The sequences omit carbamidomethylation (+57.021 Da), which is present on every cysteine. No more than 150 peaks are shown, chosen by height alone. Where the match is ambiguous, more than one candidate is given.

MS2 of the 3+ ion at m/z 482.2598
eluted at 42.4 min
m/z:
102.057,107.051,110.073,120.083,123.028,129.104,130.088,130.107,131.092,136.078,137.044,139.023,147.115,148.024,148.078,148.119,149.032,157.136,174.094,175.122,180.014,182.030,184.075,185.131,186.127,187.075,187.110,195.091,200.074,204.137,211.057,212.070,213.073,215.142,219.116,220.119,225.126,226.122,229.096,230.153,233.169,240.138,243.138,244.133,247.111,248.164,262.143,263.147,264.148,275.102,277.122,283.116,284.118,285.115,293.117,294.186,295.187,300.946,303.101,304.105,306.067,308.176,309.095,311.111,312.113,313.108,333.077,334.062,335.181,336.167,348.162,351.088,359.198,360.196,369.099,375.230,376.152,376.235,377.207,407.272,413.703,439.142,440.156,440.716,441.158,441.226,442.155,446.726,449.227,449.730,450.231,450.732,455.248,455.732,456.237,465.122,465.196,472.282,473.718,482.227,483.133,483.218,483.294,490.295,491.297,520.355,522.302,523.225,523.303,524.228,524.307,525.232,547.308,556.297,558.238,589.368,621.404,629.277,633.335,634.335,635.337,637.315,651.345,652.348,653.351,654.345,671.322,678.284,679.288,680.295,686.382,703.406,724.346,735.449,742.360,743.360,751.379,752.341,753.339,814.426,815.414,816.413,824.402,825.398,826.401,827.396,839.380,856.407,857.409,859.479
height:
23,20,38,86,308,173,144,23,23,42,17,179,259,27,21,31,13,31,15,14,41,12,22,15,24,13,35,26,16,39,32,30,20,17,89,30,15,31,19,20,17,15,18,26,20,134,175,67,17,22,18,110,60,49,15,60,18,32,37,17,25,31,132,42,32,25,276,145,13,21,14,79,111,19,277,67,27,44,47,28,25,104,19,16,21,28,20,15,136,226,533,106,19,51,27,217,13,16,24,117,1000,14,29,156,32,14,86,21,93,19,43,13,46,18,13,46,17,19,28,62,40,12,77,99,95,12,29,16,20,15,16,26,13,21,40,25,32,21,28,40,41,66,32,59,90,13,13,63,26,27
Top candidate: LGHFTDANVLETK (confident)
Modifications: none | Elemental formula: C64H101N17O21 | Precursor error: +15.1 ppm | Share of listed intensity explained: 19% | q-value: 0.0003 | Precursor neutral mass: 1443.758 Da
Peak labels:
102.06  imm(E)
110.07  imm(H)
120.08  imm(F)
129.10  y1-18
130.09  y1-17
130.11  y1-18+i
131.09  y1-17+i
147.12  y1
148.12  y1+i
230.15  y2-18
248.16  y2
308.18  b3
336.17  b6^2
359.20  y3-18
377.21  y3
455.25  b4
472.28  y4-18
490.30  y4
491.30  y4+i
556.30  b5
589.37  y5
671.32  b6
686.38  y6-17
703.41  y6
724.35  b7-18
742.36  b7
743.36  b7+i
839.38  b8-17
856.41  b8
857.41  b8+i
Likely interfering peptide: M[Oxidation]YEFLDK/2 at m/z 481.23, with y2 262.14, b2 311.11, y3 375.23, b3 440.16, y4 522.30, y5 651.35

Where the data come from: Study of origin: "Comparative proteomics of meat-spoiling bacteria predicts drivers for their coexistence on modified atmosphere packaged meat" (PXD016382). The sample: material: bacterial cells; medium: meat simulation medium; time: exponential growth phase. Protein cleavage by trypsin. Which instrument and fragmentation? Q Exactive HF-X and HCD.